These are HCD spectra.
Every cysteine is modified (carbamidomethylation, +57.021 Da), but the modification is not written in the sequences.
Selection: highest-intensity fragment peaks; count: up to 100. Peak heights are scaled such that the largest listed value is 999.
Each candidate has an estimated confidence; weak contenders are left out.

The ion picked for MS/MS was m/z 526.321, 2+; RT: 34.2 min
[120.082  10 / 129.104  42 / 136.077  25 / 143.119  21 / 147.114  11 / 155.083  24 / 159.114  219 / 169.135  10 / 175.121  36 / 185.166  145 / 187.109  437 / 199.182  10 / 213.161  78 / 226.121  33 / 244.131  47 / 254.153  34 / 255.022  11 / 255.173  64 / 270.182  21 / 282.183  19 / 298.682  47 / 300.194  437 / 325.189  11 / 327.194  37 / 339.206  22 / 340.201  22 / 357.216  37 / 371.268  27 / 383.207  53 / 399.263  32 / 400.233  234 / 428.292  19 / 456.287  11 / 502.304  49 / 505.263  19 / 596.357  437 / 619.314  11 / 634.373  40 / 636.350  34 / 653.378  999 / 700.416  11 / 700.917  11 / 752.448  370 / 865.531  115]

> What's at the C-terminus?
The residue is arginine (R).

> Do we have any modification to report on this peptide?
Nope.

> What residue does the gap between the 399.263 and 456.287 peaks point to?
The residue mass of glycine (G) is 57.021, which matches the gap of 57.024.

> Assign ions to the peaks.
  175.121 y1
  400.233 y4
  596.357 y6
  298.682 y6++
  653.378 y7
  327.194 y7++
  752.448 y8
  865.531 y9
  187.109 b2
  300.194 b3
  399.263 b4
  456.287 b5
  383.207 y4-NH3
  636.350 y7-NH3
  282.183 b3-H2O
  159.114 a2
  371.268 a4
  428.292 a5
  155.083 GP internal
  185.166 VL-CO internal
  213.161 VL internal
  226.121 PAG internal
  254.153 VGP internal
  270.182 LVG internal
  325.189 VPAG internal

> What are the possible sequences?
  SVLVGPVPAGR 99%

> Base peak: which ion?
m/z 653.378 = y7; the last 7 residues (GPVPAGR), charge 1+.

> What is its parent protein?
Histone chaperone ASF1B (ASF1B, Q9NVP2), residues 59 to 69; number of other genes with the same peptide: 1.

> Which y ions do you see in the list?
y1, y4, y6, y7, y8 and y9.